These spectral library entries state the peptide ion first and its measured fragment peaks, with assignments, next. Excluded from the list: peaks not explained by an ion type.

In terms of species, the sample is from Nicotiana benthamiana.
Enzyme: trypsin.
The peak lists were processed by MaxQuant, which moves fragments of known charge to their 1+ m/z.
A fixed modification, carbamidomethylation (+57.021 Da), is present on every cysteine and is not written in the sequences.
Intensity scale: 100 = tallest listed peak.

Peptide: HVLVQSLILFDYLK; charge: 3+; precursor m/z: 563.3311
101.07,17 Q immonium
110.07,16 H immonium
120.08,58 F immonium
129.10,13 y1-H2O
130.09,10 y1-NH3
136.08,23 Y immonium
147.11,18 y1
199.18,17 LI-CO internal
227.18,11 LI internal
237.13,13 b2
260.20,16 y2
350.22,24 b3
376.19,17 LFD internal
423.26,17 y3
449.29,36 b4
538.29,15 y4
539.25,12 LFDY internal
577.34,37 b5
646.37,100 b6-H2O
664.38,68 b6
685.36,76 y5
759.45,39 b7-H2O
777.46,50 b7
798.44,97 y6
890.55,18 b8
911.52,70 y7
1111.64,13 y9
Assignment confidence: firm

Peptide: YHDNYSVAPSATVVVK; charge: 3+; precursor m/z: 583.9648
110.07,5 H immonium
129.10,12 y1-H2O
130.09,4 y1-NH3
136.08,20 Y immonium
147.11,11 y1
201.12,4 TV internal
300.19,4 y6-NH3^2
301.13,5 b2
456.24,5 PSATV internal
530.20,4 b4
555.31,10 PSATVV internal
599.38,5 y6-NH3
693.26,9 b5
703.43,17 y7
762.28,30 b6-H2O
780.29,17 b6
800.49,100 y8
861.35,12 b7-H2O
871.52,9 y9
879.36,15 b7
950.40,6 b8
Assignment confidence: firm